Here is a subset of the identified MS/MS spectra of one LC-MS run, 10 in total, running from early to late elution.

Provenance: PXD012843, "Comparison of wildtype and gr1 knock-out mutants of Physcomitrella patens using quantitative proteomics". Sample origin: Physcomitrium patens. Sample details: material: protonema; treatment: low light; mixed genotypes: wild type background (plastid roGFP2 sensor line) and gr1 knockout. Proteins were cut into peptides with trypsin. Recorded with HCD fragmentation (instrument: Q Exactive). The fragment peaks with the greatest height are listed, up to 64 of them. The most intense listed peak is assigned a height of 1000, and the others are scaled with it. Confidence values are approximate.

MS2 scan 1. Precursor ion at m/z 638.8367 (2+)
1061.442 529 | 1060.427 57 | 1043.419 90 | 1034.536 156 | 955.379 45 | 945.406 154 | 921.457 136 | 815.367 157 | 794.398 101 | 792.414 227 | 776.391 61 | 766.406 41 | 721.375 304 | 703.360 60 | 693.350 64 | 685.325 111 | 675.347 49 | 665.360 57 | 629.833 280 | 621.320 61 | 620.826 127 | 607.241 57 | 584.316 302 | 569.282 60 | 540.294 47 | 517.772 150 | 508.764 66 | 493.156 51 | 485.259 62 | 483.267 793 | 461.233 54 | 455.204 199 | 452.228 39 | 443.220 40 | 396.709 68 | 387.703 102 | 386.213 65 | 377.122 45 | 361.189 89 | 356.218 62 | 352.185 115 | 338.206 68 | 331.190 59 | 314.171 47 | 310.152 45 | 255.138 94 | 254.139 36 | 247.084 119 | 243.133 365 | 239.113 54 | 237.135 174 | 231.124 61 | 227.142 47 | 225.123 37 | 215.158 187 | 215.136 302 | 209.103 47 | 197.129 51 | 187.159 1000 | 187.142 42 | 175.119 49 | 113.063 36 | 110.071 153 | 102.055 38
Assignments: y1 +R (175.119), y4 +PGG (386.213), y5 +P (483.267), y6 +T (584.316), y7 +H (721.375), y7²⁺ (361.189), y8 +A (792.414), y8²⁺ (396.709), y9 +E (921.457), y9²⁺ (461.233), y10 +L (1034.536), y10²⁺ (517.772), b2 +EI (243.133), b3 +L (356.218), b4 +E (485.259), b6 +AH (693.350), b7 +T (794.398), y7-H2O (703.360), y7-H2O²⁺ (352.185), y8-H2O²⁺ (387.703), y9-H2O²⁺ (452.228), y10-H2O²⁺ (508.764), b2-H2O (225.123), b3-H2O (338.206), b6-H2O (675.347), b7-H2O (776.391), a1 (102.055), a2 (215.136), a6 (665.360), a7 (766.406), p-H2O²⁺ (629.833), internal-AH (209.103), internal-HT (239.113), internal-AHT (310.152), internal-LEA (314.171), immonium H (110.071)
Sequences that fit:
1) EILEAHTPPGGR (prob. 0.99)
Modifications: none
Precursor error: +1.3 ppm
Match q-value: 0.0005
Source protein: Photosystem I P700 chlorophyll a apoprotein A2 (psaB, Q8MFA2)
Residues: 303-314

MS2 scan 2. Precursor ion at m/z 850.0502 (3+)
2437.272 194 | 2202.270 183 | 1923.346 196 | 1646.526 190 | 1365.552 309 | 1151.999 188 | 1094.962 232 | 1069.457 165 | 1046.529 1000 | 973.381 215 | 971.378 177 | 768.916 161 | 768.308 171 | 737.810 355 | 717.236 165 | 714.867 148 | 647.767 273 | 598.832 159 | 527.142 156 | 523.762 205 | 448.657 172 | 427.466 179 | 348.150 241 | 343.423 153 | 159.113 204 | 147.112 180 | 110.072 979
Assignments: y1 +K (147.112), y10 (1046.529), y10²⁺ (523.762), b11²⁺ (647.767), b12 +A (1365.552), b20²⁺ (1094.962), b21²⁺ +N (1151.999), a2 (159.113), immonium H (110.072)
Sequences that fit:
1) SVEMHHESMPEAHPGDNVGFNVK (prob. 0.90)
Modifications: none
Precursor error: +0.7 ppm
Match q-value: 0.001

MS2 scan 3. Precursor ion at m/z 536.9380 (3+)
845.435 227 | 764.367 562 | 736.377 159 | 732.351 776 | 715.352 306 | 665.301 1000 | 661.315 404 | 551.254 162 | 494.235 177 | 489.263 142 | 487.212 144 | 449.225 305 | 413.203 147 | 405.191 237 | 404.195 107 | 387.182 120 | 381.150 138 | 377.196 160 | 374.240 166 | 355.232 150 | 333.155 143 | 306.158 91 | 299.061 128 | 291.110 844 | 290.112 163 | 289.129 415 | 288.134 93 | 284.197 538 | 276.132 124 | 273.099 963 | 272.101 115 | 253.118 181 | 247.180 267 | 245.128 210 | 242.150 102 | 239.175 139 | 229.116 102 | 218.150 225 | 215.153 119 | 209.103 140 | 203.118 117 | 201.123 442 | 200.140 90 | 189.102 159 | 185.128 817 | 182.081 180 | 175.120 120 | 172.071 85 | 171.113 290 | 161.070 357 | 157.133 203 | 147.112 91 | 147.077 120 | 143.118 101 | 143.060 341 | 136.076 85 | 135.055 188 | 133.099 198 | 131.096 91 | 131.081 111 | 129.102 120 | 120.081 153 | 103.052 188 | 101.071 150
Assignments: y1 +K (147.112), y2 +A (218.150), y4 +GV (374.240), y5 +D (489.263), y7 +GD (661.315), y8 +A (732.351), y9 +I (845.435), y16²⁺ (736.377), b2 +HA (209.103), b4 +GD (381.150), b5 +L (494.235), b6 +G (551.254), b6²⁺ (276.132), b7 +N (665.301), b7²⁺ (333.155), b8 +V (764.367), y1-H2O (129.102), y2-H2O (200.140), y2-NH3 (201.123), internal-IAG (242.150), internal-VIA (284.197)
Sequences that fit:
1) HAGDLGNVIAGDDGVAK (prob. 0.99)
Modifications: none
Precursor error: +1.1 ppm
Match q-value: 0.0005
Source protein: Superoxide dismutase [Cu-Zn] (PHYPA_025282, A0A2K1IVN7)
Residues: 123-139

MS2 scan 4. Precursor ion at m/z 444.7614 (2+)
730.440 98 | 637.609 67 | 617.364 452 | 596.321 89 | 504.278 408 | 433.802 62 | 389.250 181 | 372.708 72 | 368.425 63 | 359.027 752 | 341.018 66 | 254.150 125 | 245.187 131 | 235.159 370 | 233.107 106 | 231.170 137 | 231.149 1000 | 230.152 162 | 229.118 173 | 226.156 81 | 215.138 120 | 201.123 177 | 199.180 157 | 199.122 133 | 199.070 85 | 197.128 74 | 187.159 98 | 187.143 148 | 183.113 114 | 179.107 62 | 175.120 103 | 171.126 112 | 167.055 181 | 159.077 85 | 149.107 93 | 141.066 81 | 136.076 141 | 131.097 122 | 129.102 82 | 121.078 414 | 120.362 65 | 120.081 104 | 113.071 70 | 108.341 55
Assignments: y1 +R (175.120), y3 +LT (389.250), y4 +D (504.278), y5 +I (617.364), y6 +I (730.440), b2 +GT (159.077), b2-H2O (141.066), b3-H2O (254.150)
Sequences that fit:
1) GTIIDLTR (prob. 0.99)
Modifications: none
Precursor error: +0.7 ppm
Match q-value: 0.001
Source protein: Chalcone isomerase domain-containing protein (LOC112288727, A0A2K1JWA4)
Residues: 228-235

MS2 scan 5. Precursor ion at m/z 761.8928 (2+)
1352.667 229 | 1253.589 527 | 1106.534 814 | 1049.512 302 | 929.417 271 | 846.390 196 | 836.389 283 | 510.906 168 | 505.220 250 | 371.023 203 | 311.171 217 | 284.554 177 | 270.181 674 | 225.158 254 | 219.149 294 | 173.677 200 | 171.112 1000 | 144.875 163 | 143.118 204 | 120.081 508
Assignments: y8 (836.389), y11 +GGV (1049.512), y12 +G (1106.534), y13 +F (1253.589), y14 +V (1352.667), b2 +VA (171.112), b3 +V (270.181), a2 (143.118), immonium F (120.081)
Sequences that fit:
1) VAVFGGGVDTAATETK (prob. 0.90)
Modifications: none
Precursor error: +2.3 ppm
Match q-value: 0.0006
Source protein: CCT-theta (LOC112292691, A9U1I5)
Residues: 244-259

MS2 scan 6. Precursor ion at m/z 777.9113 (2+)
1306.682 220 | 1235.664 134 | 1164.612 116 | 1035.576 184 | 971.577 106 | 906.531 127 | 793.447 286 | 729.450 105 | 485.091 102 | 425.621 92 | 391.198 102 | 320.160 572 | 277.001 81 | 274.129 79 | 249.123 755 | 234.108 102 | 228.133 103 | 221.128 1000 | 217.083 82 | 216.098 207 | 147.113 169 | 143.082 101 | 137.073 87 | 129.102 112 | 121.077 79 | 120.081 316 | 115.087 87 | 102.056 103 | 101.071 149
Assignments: y1 +K (147.113), y7 (793.447), y8 +I (906.531), y9 +E (1035.576), y10 +E (1164.612), y11 +A (1235.664), y12 +A (1306.682), b2 +TF (249.123), b3 +A (320.160), b4 +A (391.198), y1-H2O (129.102), y7-CH4SO (729.450), y9-CH4SO (971.577), a2 (221.128), internal-AA-CO (115.087), internal-AA (143.082), immonium E (102.056), immonium F (120.081)
Sequences that fit:
1) TFAAEEISSM[Oxidation]VLIK (prob. 0.99)
Modifications: oxidation on M10
Precursor error: +4.5 ppm
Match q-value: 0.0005

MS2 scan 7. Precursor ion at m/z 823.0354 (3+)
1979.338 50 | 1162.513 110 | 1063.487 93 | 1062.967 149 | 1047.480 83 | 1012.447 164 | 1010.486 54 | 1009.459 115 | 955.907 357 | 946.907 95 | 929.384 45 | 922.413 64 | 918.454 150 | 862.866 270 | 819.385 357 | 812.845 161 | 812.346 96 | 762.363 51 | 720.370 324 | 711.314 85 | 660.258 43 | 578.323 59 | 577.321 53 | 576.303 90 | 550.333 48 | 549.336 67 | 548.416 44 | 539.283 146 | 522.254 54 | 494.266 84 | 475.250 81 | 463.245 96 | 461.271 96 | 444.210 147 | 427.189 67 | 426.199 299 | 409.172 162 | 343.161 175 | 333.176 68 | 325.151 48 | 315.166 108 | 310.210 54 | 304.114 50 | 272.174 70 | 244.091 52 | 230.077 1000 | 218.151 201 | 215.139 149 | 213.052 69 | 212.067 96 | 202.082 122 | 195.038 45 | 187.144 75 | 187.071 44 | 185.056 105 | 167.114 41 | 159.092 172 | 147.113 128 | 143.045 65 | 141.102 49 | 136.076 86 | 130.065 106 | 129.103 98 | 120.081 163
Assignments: y1 +K (147.113), y2 +A (218.151), y3 +D (333.176), y4 +K (461.271), y5 +D (576.303), y7 +AD (762.363), y8 +G (819.385), y9 +V (918.454), y11 +DE (1162.513), y13²⁺ +MQ (711.314), y15²⁺ +SD (812.346), y16²⁺ +T (862.866), y17²⁺ +W (955.907), y18²⁺ +L (1012.447), y19²⁺ +T (1062.967), b2 +DN (230.077), b3 +L (343.161), b4 +T (444.210), y1-H2O (129.103), y17-H2O²⁺ (946.907), b2-H2O (212.067), b2-NH3 (213.052), b3-H2O (325.151), b4-H2O (426.199), b5-H2O (539.283), a2 (202.082), a3 (315.166), internal-AD (187.071), internal-LT-CO (187.144), internal-LT (215.139), internal-QD (244.091), internal-TSD (304.114), immonium W (159.092), y15²⁺ isotope (812.845)
Sequences that fit:
1) DNLTLWTSDMQDEVGADDKDAK (prob. 0.99)
Modifications: none
Precursor error: -0.5 ppm
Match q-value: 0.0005
Source protein: 14-3-3 domain-containing protein (LOC112276004, A9SYH4)
Residues: 230-251

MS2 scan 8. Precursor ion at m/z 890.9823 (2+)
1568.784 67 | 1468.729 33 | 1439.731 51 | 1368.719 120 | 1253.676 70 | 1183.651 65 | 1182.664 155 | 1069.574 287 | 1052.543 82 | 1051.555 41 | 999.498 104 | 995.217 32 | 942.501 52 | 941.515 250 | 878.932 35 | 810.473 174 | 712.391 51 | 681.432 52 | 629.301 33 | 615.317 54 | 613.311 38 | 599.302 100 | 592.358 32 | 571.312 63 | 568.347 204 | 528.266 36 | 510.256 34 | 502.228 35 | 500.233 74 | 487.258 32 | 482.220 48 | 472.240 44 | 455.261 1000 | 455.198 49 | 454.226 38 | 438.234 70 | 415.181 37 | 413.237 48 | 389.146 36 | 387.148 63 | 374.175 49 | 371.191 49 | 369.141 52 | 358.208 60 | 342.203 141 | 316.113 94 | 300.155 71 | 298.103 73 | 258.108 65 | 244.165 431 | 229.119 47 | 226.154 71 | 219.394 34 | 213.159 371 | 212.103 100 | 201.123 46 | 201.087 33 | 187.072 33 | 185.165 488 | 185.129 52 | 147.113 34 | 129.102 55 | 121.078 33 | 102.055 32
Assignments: y1 +K (147.113), y2 +P (244.165), y3 +N (358.208), y4 +P (455.261), y5 +I (568.347), y6 +I (681.432), y7 +E (810.473), y8 +M (941.515), y9 +Q (1069.574), y10 +L (1182.664), y11 +A (1253.676), y12 +D (1368.719), y13 +A (1439.731), y14 +E (1568.784), b2 +LV (213.159), b3 +E (342.203), b4 +A (413.237), b5 +D (528.266), b6 +A (599.302), b7 +L (712.391), y1-H2O (129.102), y2-H2O (226.154), y4-NH3 (438.234), y9-H2O (1051.555), y9-NH3 (1052.543), b5-H2O (510.256), a2 (185.165), a6 (571.312), internal-AL (185.129), internal-AD (187.072), internal-EA (201.087), internal-VE-CO (201.123), internal-PN (212.103), internal-VE (229.119), internal-ADA (258.108), internal-EAD-H2O (298.103), internal-VEA (300.155), internal-EAD (316.113), internal-ADAL (371.191), internal-MEI (374.175), internal-EADA (387.148), internal-QME (389.146), internal-VEAD (415.181), internal-MEII (487.258), immonium E (102.055)
Sequences that fit:
1) LVEADALQMEIIPNPK (prob. 0.99)
Modifications: none
Precursor error: +3.4 ppm
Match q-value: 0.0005

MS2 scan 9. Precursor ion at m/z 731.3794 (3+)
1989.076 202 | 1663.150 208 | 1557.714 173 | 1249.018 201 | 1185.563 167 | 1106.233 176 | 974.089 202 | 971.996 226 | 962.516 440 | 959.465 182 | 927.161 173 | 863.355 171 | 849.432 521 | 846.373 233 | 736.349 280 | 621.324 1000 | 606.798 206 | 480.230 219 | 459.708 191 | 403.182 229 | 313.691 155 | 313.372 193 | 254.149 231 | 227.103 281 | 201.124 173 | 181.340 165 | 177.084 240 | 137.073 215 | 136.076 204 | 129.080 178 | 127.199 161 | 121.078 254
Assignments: y5 (621.324), y6 +D (736.349), y7 +I (849.432), y8 +L (962.516), b7 (846.373), b8 +L (959.465), b8²⁺ (480.230), b11-H2O²⁺ (606.798), internal-SL (201.124), internal-PE (227.103), immonium Y (136.076)
Sequences that fit:
1) AYDRNPELASLLIDPEFTK (prob. 0.90)
Modifications: none
Precursor error: +0.1 ppm
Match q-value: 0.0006

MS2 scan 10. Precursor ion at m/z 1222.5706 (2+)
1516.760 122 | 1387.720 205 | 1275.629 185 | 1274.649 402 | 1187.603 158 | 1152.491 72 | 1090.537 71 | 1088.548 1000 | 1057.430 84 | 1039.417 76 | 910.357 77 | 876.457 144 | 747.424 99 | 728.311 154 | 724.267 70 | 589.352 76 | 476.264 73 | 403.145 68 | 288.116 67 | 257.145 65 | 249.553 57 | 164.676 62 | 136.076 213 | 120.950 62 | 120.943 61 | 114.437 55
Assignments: y4 (476.264), y5 +L (589.352), y7 +SA (747.424), y8 +E (876.457), y10 +PD (1088.548), y11 +V (1187.603), y12 +S (1274.649), y13 +I (1387.720), y14 +E (1516.760), b7 (724.267), b10 +GFE (1057.430), b9-H2O (910.357), b10-H2O (1039.417), b11-H2O (1152.491), internal-TGE (288.116), internal-TGED (403.145), immonium Y (136.076)
Sequences that fit:
1) TGYTGEDGFEISVPDESALDLTK (prob. 0.90)
Modifications: none
Precursor error: -0.5 ppm
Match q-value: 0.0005